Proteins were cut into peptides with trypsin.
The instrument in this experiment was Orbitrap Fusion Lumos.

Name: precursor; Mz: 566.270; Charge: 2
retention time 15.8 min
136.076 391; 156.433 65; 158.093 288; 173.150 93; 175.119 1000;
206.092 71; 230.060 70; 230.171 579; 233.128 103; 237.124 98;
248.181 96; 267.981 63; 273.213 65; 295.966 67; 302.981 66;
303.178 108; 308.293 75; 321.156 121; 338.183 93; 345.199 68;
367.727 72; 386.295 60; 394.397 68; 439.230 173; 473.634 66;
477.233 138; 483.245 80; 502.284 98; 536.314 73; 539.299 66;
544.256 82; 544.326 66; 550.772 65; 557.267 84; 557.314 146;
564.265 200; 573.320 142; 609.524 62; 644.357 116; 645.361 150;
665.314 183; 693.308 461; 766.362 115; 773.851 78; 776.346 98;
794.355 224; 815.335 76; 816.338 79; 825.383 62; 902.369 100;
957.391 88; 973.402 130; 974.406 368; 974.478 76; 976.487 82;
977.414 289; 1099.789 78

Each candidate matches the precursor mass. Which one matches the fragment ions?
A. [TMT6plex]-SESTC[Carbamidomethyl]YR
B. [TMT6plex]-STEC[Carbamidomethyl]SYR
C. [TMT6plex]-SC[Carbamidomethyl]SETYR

Option: C; peptide: [TMT6plex]-SC[Carbamidomethyl]SETYR.

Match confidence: 0.99
Ions assigned: imm Y (136.076) | y1-NH3 (158.093) | y1 (175.119) | intact tag (230.171) | y2-NH3 (321.156) | y2 (338.183) | y3 (439.230) | b2 (477.233) | p-H2O++ (557.267) | b3 (564.265) | a4 (665.314) | b4 (693.308) | a5 (766.362) | b5-H2O (776.346) | b5 (794.355) | y6 (815.335) | y6 isotope (816.338)